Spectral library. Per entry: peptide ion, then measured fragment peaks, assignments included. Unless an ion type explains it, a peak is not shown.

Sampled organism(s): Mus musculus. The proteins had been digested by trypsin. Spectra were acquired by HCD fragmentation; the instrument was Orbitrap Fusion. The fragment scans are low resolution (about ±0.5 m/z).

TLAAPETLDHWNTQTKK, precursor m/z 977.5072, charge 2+
<peaks>
129.16   262 y1-H2O;
147.16   85 y1;
187.15   175 a2;
215.14   237 b2;
286.19   460 b3;
329.13   66 a4;
357.22   108 b4;
376.24   69 y3;
579.20   97 y9 2+;
605.39   83 y5;
686.38   93 y11 2+;
799.63   831 y13 2+;
835.13   218 y14 2+;
870.73   442 y15 2+;
968.23   1000 prec-H2O 2+;
1042.63   150 y8;
1043.59   115 y8 M+1;
1157.67   86 y9;
1270.63   59 y10;
1354.72   117 y11-NH3;
1355.74   95 y11-NH3 M+1;
1371.66   63 y11
</peaks>
Probability: 99%